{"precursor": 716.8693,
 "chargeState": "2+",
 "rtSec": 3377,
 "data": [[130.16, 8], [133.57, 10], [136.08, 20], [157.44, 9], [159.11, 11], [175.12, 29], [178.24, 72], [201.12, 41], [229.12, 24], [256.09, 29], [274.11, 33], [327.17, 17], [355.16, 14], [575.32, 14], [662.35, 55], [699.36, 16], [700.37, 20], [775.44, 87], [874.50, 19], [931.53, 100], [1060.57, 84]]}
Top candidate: GDTVEGVLSELTGR
Assignment confidence: 99%
PTMs: none
Precursor mass error: +2.4 ppm
Observed mass: 1431.724 Da
Residues the ladder does not order: G1-T3, E10-G13
Assignments: 175.12 is y1 +R; 575.32 is y5; 662.35 is y6 +S; 775.44 is y7 +L; 874.50 is y8 +V; 931.53 is y9 +G; 1060.57 is y10 +E; 274.11 is b3 +GDT; 256.09 is b3-H2O; 355.16 is b4-H2O; 201.12 is int. TV; 229.12 is int. VE

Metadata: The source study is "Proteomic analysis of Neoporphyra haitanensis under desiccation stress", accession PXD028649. Source organism: Pyropia haitanensis. Sample conditions: material: thalli; treatment: hydrated (control). The enzyme used for digestion was trypsin. Run on Orbitrap Fusion Lumos, fragmented with HCD.